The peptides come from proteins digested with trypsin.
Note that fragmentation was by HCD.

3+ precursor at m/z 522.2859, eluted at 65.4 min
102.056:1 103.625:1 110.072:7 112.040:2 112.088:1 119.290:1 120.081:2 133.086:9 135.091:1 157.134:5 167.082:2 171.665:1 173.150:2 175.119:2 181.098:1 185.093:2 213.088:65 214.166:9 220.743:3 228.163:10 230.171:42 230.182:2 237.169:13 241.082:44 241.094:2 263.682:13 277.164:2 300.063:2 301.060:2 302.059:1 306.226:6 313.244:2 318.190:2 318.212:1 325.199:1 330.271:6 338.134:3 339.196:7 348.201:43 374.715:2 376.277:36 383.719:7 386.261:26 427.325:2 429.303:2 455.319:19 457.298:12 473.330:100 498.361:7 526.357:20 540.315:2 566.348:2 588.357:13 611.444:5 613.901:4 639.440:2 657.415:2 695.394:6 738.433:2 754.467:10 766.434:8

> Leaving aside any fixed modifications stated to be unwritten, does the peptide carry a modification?
Yes, it carries acetylation on the N-terminus, phosphorylation on S1, a TMT 6/10/11-plex tag on K4 and a TMT 6/10/11-plex tag on K9.

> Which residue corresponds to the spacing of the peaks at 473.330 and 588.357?
The gap comes to 115.027. The residue that fits is aspartate (D), residue mass 115.027.

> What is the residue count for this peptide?
Number of residues: 9.

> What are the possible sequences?
(ac)-S(ph)EPK(tmt)AIDPK(tmt) - 99%

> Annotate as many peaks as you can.
102.056 [E immonium]; 185.093 [int. DP-CO]; 213.088 [int. DP]; 230.171 [intact tag]; 237.169 [y(2)++]; 241.082 [b(2)-H3PO4]; 338.134 [b(3)-H3PO4]; 348.201 [b(4)-H3PO4++]; 376.277 [y(1)]; 383.719 [b(5)-H3PO4++]; 429.303 [int. K(tmt)A]; 455.319 [y(2)-H2O]; 473.330 [y(2)]; 526.357 [int. PK(tmt)A]; 588.357 [y(3)]; 613.901 [y(7)++]; 639.440 [int. PK(tmt)AI]; 657.415 [int. K(tmt)AID]; 695.394 [b(4)-H3PO4]; 754.467 [y(5)-H2O]; 766.434 [b(5)-H3PO4]

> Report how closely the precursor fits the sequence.
The calculated m/z equals 522.2845; accordingly, the error equals +2.8 ppm.

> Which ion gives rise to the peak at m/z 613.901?
m/z 613.901 represents y(7)++, namely the last 7 residues (PKAIDPK), charge 2+.